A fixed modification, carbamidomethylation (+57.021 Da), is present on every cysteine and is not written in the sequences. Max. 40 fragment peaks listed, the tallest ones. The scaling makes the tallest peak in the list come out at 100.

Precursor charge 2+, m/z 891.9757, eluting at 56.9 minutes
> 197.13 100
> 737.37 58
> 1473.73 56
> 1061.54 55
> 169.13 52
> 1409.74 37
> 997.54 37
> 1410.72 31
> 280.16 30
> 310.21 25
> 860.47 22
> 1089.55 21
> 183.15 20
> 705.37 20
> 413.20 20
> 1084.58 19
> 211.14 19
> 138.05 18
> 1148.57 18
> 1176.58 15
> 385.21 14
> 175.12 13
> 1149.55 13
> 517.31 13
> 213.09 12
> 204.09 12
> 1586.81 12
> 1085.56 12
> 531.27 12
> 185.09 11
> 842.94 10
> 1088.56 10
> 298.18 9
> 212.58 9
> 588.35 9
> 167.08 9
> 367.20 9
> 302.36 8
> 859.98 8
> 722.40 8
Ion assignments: 175.12 = y1 +R, 517.31 = y5, 588.35 = y6 +A, 1061.54 = y10, 531.27 = y10^2, 1148.57 = y11 +S, 1473.73 = y14 +PS[Formyl]L, 737.37 = y14^2, 1586.81 = y15 +L, 197.13 = b2 +VP, 310.21 = b3 +L, 722.40 = b7, 997.54 = y10-CH4SO, 1084.58 = y11-CH4SO, 1409.74 = y14-CH4SO, 705.37 = y14-CH4SO^2, 169.13 = a2, 859.98 = p-CH4SO^2, 167.08 = internal SP-H2O, 183.15 = internal PL-CO, 185.09 = internal SP, 211.14 = internal PL, 213.09 = internal PS[Formyl], 280.16 = internal LSP-H2O, 298.18 = internal LSP, 413.20 = internal PS[Formyl]LS, 1085.56 = y11-CH4SO iso1, 1149.55 = y11 iso1, 1410.72 = y14-CH4SO iso1
Best candidate: VPLPS[Formyl]LSPTM[Oxidation]QAGTIAR - long shot; VPLPSLS[Formyl]PTM[Oxidation]QAGTIAR - long shot

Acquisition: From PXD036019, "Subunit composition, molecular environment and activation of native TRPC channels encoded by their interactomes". Species in the dataset: Mus musculus and Rattus norvegicus. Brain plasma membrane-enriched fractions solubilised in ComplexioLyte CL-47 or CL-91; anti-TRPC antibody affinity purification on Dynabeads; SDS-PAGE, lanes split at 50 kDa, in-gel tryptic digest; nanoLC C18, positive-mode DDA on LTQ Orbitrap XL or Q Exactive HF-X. Experimental condition: material: brain plasma membrane-enriched fraction; genotype: TRPC1 knockout; treatment: affinity purification with anti-TRPC1 antibodies (1A+1B); extract: solubilised in ComplexioLyte CL-91. The digesting enzyme was trypsin.